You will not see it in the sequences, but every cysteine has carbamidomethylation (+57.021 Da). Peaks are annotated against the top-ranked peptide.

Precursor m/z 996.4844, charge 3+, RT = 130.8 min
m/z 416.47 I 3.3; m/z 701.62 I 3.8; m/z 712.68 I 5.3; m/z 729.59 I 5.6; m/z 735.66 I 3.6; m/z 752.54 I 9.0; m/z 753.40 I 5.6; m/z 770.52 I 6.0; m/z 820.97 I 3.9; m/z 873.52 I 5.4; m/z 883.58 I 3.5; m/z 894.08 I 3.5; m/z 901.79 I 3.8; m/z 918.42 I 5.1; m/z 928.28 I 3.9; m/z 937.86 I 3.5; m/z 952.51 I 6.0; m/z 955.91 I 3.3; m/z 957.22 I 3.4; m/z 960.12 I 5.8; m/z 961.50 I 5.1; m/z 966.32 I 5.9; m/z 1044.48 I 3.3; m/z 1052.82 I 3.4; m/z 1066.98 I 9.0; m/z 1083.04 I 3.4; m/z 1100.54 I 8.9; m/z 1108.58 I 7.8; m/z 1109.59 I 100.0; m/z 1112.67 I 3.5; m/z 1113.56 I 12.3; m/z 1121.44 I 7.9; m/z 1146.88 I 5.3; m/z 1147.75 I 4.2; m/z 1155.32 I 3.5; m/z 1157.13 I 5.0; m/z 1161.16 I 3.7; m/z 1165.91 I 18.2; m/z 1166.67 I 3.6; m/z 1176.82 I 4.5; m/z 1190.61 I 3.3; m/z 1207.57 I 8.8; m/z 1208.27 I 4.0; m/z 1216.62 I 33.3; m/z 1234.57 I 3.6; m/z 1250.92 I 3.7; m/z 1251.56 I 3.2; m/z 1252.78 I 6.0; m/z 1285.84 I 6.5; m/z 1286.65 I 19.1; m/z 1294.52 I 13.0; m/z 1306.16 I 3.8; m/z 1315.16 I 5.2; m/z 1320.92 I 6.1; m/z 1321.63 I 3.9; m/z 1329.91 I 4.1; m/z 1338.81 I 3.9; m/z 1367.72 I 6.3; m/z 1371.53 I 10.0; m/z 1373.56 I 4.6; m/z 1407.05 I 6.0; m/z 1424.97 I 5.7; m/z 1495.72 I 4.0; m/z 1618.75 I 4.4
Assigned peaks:
| m/z | ion |
|---|---|
| 416.47 | y4 |
| 729.59 | y7 +ELA |
| 1108.58 | y10 +DTY |
| 1252.78 | y12 +GS |
| 1367.72 | y13 +D |
| 1495.72 | y14 +Q |
| 873.52 | y16++ +SY |
| 1109.59 | y20++ |
| 1165.91 | y21++ +L |
| 1216.62 | y22++ +T |
| 1294.52 | y24++ +GV |
| 770.52 | b8 |
| 1113.56 | b11 +PVF |
| 1329.91 | b13 +ES |
| 1286.65 | b24++ |
| 1315.16 | b25++ +G |
| 1100.54 | y20-H2O++ |
| 1207.57 | y22-H2O++ |
| 752.54 | b8-H2O |
| 1371.53 | b26++ or y26-NH3++ |
Proposed peptides:
  DNVAGVTLPVFESYQDGSDTYELAGLAR - confident
Modified residues: none
Monoisotopic mass: 2986.4196 Da
Mass error: +3.9 ppm
Backbone bonds with an ion: 14 of 27
Order taken from the database: D1-A4, G5-V6, P9-F11, G17-S18, D19-Y21, E22-A24, L26-R28

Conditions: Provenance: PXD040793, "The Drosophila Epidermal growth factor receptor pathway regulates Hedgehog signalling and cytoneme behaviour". organism=Drosophila melanogaster. Sample conditions: material: whole larvae; genotype: act-Gal4, Gal80ts > UAS-Ihog-RFP; treatment: RFP-Trap pull-down of Ihog-RFP; time: 18 h transgene expression; extract: RFP-Trap immunoprecipitate. Proteolysis: trypsin. Acquisition details: instrument LTQ Orbitrap Velos, fragmentation CID. Fragment masses are of low resolution, good to about 0.5 m/z.